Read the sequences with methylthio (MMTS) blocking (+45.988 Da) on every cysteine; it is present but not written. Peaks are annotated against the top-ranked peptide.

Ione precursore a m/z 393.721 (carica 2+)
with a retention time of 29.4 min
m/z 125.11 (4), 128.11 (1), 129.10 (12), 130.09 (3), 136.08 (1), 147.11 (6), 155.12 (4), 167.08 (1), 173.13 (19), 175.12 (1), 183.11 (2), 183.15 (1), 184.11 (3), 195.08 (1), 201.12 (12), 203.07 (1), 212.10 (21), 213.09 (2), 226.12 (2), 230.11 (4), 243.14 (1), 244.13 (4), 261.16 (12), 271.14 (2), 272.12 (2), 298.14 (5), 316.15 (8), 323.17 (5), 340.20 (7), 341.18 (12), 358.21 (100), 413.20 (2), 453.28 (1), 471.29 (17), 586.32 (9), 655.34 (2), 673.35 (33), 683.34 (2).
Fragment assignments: 147.11 is y1 +K, 261.16 is y2 +N, 358.21 is y3 +P, 471.29 is y4 +I, 586.32 is y5 +D, 673.35 is y6 +S, 201.12 is b2 +LS, 316.15 is b3 +D, 129.10 is y1-H2O, 130.09 is y1-NH3, 243.14 is y2-H2O, 244.13 is y2-NH3, 340.20 is y3-H2O, 341.18 is y3-NH3, 453.28 is y4-H2O, 655.34 is y6-H2O, 183.11 is b2-H2O, 298.14 is b3-H2O, 173.13 is a2, 184.11 is PN-CO internal, 203.07 is SD internal, 212.10 is PN internal, 413.20 is SDIP internal
Peptide call: LSDIPNK [0.99]
Mods: none
Theoretical neutral mass: 785.4283 Da
Source protein: COP1-interacting protein 7 (AXG93_3544s1010, A0A176VPS5)
Protein's organism: Marchantia polymorpha

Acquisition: Sampled organism(s): Marchantia polymorpha. The proteins were cleaved with trypsin. The mass spectrometer used was Orbitrap Exploris 480, with HCD as the fragmentation method.